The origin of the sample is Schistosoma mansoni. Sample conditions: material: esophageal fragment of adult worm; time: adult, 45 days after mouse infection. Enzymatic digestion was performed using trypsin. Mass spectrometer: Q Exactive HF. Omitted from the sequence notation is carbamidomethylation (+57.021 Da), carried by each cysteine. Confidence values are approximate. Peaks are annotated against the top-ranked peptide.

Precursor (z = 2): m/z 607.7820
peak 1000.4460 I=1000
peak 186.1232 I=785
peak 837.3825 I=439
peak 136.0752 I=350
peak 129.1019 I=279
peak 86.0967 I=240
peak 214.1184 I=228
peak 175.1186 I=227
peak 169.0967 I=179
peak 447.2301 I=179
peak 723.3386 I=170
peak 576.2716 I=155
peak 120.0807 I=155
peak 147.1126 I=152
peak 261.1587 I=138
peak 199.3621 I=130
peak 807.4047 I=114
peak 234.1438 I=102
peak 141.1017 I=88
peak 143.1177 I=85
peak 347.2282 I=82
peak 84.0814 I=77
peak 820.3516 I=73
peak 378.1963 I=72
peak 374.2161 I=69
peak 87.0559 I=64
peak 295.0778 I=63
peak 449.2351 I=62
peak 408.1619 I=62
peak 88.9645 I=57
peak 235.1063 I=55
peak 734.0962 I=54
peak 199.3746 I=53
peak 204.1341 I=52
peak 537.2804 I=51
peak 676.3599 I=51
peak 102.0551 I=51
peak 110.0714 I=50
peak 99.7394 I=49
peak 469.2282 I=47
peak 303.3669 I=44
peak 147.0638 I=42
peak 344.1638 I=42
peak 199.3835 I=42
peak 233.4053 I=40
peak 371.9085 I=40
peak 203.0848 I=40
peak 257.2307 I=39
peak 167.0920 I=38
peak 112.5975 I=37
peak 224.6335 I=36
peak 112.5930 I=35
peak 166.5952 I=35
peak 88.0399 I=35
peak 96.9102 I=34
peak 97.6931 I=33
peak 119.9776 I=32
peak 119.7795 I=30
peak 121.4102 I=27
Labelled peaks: 84.0814 (imm. K-NH3), 86.0967 (imm. L/I), 87.0559 (imm. N), 129.1019 (y1-H2O), 147.1126 (y1), 186.1232 (y2-H2O), 204.1341 (y2), 295.0778 (b2), 344.1638 (b3-CH4SO), 378.1963 (y4), 408.1619 (b3), 449.2351 (y5), 676.3599 (y7), 807.4047 (y8)
Leading candidate: M(ox)M(ox)LMNIASSGK - very likely, 90%
Mods: oxidation on M1 and oxidation on M2
Precursor mass error: -0.9 ppm
Share of listed intensity explained: 30%
Bonds covered: 7 of 10
From protein: Alpha-1,4 glucan phosphorylase (A0A3Q0KNL7)
Residues: 796-806
Precursor neutral mass: 1213.549 Da
Order not fixed by the main ion series: N5-I6
Another precursor seems to contribute: NVYNFESANR (2+, m/z 607.28): 175.1186 (y1), 214.1184 (b2), 447.2301 (y4), 576.2716 (y5), 723.3386 (y6), 837.3825 (y7), 1000.4460 (y8)